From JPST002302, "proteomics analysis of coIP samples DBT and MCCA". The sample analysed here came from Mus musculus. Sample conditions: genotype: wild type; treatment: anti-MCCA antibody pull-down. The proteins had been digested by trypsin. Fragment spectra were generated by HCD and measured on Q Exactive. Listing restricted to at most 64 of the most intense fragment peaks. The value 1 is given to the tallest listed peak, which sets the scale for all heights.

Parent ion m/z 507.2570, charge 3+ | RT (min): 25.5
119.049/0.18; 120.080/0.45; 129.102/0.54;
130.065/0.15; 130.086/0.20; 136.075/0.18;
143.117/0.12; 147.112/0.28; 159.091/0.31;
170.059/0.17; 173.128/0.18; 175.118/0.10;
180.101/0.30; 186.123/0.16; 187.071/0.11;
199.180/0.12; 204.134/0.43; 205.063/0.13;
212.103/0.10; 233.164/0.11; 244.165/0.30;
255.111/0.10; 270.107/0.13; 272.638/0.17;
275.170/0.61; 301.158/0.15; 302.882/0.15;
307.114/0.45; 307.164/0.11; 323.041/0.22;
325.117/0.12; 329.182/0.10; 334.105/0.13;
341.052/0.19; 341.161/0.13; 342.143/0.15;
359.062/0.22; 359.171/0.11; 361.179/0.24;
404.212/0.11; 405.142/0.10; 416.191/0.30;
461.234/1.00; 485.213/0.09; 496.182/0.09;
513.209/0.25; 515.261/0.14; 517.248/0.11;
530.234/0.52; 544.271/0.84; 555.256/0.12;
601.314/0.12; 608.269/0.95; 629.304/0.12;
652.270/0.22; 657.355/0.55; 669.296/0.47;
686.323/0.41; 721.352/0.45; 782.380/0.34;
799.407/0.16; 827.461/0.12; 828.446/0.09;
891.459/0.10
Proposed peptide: NPFGNVGLLM[Oxidation]GEAGK - 0.99
Molecular formula: C66H106N18O21S | Calculated monoisotopic mass: 1518.7501 Da | Share of listed intensity explained: 68% | Protein: Very long-chain specific acyl-CoA dehydrogenase, mitochondrial (Acadvl, P50544) | Species: Mus musculus | Measured neutral mass: 1518.749 Da | Order taken from the database: N1-P2
Annotation: 461.234: y5, 608.269: y6, 544.271: y11-NH3^2, 275.170: y3, 657.355: y7-CH4SO, 129.102: y1-H2O, 530.234: b5, 669.296: b7-NH3, 120.080: imm. F, 721.352: y7, 204.134: y2, 686.323: b7, 782.380: b8-NH3, 416.191: b4, 147.112: y1, 513.209: b5-NH3, 361.179: y7^2, 130.086: y1-NH3, 799.407: b8, 186.123: y2-H2O, 342.143: b3-NH3, 515.261: internal-PFGNV, 334.105: internal-M[Oxidation]GE, 341.161: b3-H2O, 205.063: internal-M[Oxidation]G, 827.461: y9-CH4SO, 629.304: b6, 404.212: y4, 359.171: b3, 187.071: internal-GE, 891.459: y9, 405.142: internal-M[Oxidation]GEA, 329.182: y7-CH4SO^2, 212.103: b2